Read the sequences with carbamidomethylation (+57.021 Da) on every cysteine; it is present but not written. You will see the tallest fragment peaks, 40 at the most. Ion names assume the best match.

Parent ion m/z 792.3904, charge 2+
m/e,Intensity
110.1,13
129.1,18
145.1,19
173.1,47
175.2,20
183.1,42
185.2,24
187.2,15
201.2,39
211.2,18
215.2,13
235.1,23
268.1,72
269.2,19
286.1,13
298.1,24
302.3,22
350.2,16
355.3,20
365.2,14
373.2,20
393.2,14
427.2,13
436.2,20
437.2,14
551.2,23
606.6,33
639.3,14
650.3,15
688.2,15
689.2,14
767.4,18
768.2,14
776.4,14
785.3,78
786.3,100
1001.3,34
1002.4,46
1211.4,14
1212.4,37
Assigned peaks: 365.2 -> y2, 436.2 -> y3, 551.2 -> y4, 688.2 -> y5, 785.3 -> y6, 1001.3 -> y8, 1211.4 -> y10, 606.6 -> y10^2+, 173.1 -> b2, 286.1 -> b3, 373.2 -> b4, 129.1 -> y1-H2O, 767.4 -> y6-H2O, 268.1 -> b3-H2O, 355.3 -> b4-H2O, 145.1 -> a2, 110.1 -> immonium H
Best hit: ATISPISEPHDAW(+31.99)K, probable, 90%
Theoretical neutral mass: 1582.7627 Da
Precursor mass error: +2.2 ppm
Bonds covered: 9 of 13
Protein's organism: Salmonella phage
Order not fixed by the main ion series: A1-T2, P5-I6, S7-E8, W13-K14

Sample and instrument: Source organism: Salmonella phage SPN3US. Sample details: material: cells; medium: M9CA medium with glucose. enzyme=trypsin. Mass spectrometer: Orbitrap Fusion Lumos. MS2 resolution: low (0.5 m/z tolerance).